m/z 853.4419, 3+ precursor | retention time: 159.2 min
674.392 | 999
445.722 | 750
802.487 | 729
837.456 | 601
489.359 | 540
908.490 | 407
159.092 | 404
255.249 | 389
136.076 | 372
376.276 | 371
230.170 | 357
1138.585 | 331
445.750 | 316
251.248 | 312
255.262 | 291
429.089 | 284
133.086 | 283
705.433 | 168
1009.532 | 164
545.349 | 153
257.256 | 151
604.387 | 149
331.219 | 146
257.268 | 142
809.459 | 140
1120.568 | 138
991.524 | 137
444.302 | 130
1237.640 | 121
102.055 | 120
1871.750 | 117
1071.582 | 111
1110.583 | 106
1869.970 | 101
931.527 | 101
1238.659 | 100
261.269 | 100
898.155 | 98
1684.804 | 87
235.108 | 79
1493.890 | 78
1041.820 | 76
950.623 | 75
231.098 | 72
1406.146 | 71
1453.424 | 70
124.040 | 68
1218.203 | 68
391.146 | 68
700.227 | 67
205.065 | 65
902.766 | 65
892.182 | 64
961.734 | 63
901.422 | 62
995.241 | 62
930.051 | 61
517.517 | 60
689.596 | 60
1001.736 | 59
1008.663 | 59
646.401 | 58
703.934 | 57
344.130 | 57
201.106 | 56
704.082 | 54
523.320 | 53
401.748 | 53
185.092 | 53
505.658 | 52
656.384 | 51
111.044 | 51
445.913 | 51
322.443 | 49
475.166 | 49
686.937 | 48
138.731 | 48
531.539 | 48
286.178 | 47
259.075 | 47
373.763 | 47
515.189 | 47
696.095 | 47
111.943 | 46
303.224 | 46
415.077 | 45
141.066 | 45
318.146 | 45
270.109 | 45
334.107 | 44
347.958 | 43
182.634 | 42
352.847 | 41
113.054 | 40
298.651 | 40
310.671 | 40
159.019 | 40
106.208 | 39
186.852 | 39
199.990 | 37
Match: (+229.16)-TITEYATEVWGM(+15.99)EPTDLK(+229.16) [0.99]
Modified residues: a TMT 6/10/11-plex tag on the N-terminus, oxidation on M12 and a TMT 6/10/11-plex tag on K18
Molecular formula: C109[13C]8H182N22[15N]2O37S
Precursor error: +0.4 ppm
Share of listed intensity explained: 54%
Bond coverage: 15 of 17
Residues whose order the peaks leave open: W10-M12
Fragment annotation: 102.055 = imm(E); 136.076 = imm(Y); 159.092 = imm(W); 205.065 = internal GM(+15.99); 230.170 = cleaved tag; 231.098 = internal TE; 235.108 = internal YA; 303.224 = a1+; 331.219 = b1+; 334.107 = internal GM(+15.99)E; 376.276 = y1+; 391.146 = internal WGM(+15.99); 401.748 = y5++; 444.302 = b2+; 489.359 = y2+; 545.349 = b3+; 604.387 = y3+; 646.401 = a4+; 656.384 = b4-H2O+; 674.392 = b4+; 705.433 = y4+; 802.487 = y5+; 809.459 = a5+; 837.456 = b5+; 908.490 = b6+; 931.527 = y6+; 991.524 = b7-H2O+; 1009.532 = b7+; 1071.582 = y8-CH4SO+; 1110.583 = a8+; 1120.568 = b8-H2O+; 1138.585 = b8+; 1237.640 = b9+

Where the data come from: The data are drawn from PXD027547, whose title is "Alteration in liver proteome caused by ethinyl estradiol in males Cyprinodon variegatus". In terms of species, the sample is from Cyprinodon variegatus. Sample conditions: run type: fraction series; material: liver; sex: male; TMT mix: 5 ethinyl estradiol 100 ng/L pools and 5 solvent control (DMSO) pools; time: 7 days exposure. Protease: trypsin. Instrument = LTQ Orbitrap Elite.